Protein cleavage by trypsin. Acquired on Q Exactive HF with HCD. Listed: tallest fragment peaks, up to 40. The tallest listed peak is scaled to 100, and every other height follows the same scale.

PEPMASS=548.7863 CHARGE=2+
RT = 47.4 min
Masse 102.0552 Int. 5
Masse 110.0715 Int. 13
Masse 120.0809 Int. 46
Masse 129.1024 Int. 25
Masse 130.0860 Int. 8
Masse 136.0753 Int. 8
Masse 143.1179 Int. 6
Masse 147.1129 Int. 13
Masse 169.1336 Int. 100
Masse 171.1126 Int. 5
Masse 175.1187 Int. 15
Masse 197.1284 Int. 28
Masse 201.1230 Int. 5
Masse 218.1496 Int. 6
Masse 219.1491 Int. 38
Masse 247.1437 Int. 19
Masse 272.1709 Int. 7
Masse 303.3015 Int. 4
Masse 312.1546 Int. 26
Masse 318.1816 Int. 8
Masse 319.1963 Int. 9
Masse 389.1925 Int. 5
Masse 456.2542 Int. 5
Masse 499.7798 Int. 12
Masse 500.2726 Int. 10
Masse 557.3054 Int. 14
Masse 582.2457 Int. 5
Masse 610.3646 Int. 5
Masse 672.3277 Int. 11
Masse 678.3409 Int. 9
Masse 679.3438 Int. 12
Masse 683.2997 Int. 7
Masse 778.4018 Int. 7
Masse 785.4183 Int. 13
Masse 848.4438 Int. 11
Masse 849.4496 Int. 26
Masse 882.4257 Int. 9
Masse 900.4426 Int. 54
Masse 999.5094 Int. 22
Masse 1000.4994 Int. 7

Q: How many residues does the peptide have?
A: Residue count: 10.

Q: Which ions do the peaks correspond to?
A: 147.1129 -> y1 +K | 218.1496 -> y2 +A | 319.1963 -> y3 +T | 456.2542 -> y4 +H | 557.3054 -> y5 +T | 672.3277 -> y6 +D | 785.4183 -> y7 +I | 900.4426 -> y8 +D | 999.5094 -> y9 +V | 197.1284 -> b2 +PV | 312.1546 -> b3 +D | 129.1024 -> y1-H2O | 130.0860 -> y1-NH3 | 201.1230 -> y2-NH3 | 882.4257 -> y8-H2O | 169.1336 -> a2 | 110.0715 -> Imm-H

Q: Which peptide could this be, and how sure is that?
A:
  PVDIDTHTAK [firm, 99%]

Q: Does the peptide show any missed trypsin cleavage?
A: The peptide contains none.

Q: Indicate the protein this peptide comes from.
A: Carbonic anhydrase 2 (CA2, P00918), residues 30 to 39.

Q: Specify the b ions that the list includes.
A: b2 and b3.